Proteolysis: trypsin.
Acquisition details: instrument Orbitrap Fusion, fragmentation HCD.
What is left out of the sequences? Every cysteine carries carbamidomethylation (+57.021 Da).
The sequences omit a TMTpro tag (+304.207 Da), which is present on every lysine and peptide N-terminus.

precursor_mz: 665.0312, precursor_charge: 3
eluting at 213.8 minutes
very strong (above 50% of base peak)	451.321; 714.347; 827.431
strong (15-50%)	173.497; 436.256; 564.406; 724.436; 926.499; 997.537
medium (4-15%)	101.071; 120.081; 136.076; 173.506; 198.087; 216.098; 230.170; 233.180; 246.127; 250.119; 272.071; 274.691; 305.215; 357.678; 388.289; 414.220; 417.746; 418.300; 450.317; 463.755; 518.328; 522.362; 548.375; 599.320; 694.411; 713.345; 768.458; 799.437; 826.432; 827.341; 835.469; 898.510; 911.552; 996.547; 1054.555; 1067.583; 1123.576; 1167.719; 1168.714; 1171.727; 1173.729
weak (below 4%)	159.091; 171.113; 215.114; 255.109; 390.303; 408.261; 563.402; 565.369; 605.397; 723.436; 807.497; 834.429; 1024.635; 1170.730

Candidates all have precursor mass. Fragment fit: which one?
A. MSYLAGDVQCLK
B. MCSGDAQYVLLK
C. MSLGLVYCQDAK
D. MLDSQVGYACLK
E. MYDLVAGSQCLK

Answer: E
b and y ions matched in the spectrum: 5 for A, 3 for B, 3 for C, 4 for D and 12 for E.

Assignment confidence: 99%
Peaks accounted for: {"b_4": 827.43, "b_3": 714.35, "y_1": 451.32, "y_2": 564.41, "y_3": 724.44, "b_5": 926.50, "b_6": 997.54, "b_1": 436.26, "tag ion": 305.22, "imm(Y)": 136.08, "y_4-NH3": 835.47, "y_6": 996.55, "imm(Q)": 101.07, "b_7": 1054.56, "SQ internal": 216.10, "b_2": 599.32, "a_5": 898.51, "SQ-H2O internal": 198.09, "a_4": 799.44, "y_7": 1067.58, "b_8-H2O": 1123.58, "a_1": 408.26, "VA internal": 171.11}